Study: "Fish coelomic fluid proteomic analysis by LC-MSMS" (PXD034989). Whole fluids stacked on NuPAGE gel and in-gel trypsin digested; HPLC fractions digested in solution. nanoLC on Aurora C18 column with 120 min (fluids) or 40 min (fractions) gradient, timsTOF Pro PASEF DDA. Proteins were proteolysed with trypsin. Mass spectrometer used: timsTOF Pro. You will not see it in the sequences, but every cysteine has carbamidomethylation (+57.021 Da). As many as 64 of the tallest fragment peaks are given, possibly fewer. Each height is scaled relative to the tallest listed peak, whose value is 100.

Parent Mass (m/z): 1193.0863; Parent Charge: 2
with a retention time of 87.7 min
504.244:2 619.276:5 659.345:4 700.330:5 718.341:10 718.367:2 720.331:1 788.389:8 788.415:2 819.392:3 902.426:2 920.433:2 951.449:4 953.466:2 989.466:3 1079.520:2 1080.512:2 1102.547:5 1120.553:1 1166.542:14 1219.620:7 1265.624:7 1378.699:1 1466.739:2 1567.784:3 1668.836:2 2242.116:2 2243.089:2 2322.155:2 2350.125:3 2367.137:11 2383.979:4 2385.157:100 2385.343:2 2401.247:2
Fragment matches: 659.345 y5, 788.389 y6 +E, 951.449 y7 +Y, 1079.520 y8 +Q, 1166.542 y9 +S, 1265.624 y10 +V, 1378.699 y11 +L, 2243.089 y19, 504.244 b5, 619.276 b6 +D, 718.341 b7 +V, 819.392 b8 +T, 920.433 b9 +T, 1120.553 b11 +SL, 1219.620 b12 +V, 700.330 b7-H2O, 902.426 b9-H2O, 989.466 b10-H2O, 1102.547 b11-H2O, 2385.157 precursor
Suggested sequence: AATIM[+15.9949]DVTTSLVSQYEDQLQR
Confidence: secure
Precursor mass error: +2.1 ppm
Matched intensity: 82%
Order taken from the database: T3-M5, D17-R21